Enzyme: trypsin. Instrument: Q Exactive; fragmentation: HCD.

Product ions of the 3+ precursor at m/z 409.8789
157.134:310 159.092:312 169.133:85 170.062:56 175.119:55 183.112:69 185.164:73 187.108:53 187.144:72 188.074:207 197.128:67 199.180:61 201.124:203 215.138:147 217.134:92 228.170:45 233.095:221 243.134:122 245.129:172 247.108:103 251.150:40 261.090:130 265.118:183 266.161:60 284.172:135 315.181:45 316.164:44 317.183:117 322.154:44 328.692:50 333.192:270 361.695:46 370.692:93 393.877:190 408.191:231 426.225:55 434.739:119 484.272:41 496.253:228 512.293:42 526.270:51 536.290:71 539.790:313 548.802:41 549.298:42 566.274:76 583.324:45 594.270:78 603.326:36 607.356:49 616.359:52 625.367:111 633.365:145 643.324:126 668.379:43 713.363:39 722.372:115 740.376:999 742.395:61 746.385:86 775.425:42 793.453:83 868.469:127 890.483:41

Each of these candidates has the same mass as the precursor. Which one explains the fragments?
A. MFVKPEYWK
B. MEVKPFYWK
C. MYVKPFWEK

MEVKPFYWK, listed as B. The number of matched b and y ions is 4 for A, 9 for B and 1 for C.

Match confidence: very strong, 99%
Matched peaks:
740.376 y5
539.790 y8-H2O²⁺
159.092 imm(W)
333.192 y2
408.191 int PFY
496.253 y3
233.095 a2
245.129 int PF
261.090 b2
868.469 y6
643.324 y4
434.739 y6²⁺
370.692 y5²⁺
217.134 int PF-CO
594.270 int PFYW
536.290 int KPFY
426.225 y6-NH3²⁺
315.181 y2-H2O
228.170 int VK
316.164 y2-NH3
484.272 y7²⁺